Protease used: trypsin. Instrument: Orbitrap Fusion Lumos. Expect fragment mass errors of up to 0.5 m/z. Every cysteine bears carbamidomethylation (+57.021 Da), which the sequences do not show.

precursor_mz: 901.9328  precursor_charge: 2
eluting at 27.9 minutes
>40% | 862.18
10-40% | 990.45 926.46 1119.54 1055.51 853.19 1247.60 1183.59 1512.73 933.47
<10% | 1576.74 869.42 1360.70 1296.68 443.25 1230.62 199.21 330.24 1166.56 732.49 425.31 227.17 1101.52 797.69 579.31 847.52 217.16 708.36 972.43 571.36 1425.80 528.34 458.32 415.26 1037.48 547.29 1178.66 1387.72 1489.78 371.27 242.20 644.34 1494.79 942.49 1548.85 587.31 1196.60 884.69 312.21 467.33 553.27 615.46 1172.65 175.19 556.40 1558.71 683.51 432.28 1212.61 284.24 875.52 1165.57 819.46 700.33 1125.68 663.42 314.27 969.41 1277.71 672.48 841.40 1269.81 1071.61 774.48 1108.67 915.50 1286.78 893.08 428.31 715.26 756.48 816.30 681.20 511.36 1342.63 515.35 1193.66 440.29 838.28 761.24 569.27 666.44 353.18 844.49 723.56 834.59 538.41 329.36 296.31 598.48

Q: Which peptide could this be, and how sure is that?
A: LISELQEGPQEM[Oxidation]QER - very strong, 99%

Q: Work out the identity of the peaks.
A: 199.21 (a2) | 227.17 (b2) | 425.31 (b4-H2O) | 443.25 (b4) | 458.32 (y7-H2O++) | 467.33 (y7++) | 528.34 (a5) | 579.31 (y4) | 708.36 (y5) | 933.47 (y7) | 972.43 (y8-H2O) | 990.45 (y8) | 1101.52 (y9-H2O) | 1119.54 (y9) | 1196.60 (a11) | 1230.62 (y10-NH3) | 1247.60 (y10) | 1360.70 (y11) | 1489.78 (y12) | 1576.74 (y13)

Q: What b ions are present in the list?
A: b2 and b4.

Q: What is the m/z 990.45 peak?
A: m/z: 990.45 | Ion: y8 | Description: the last 8 residues (GPQEMQER), charge 1+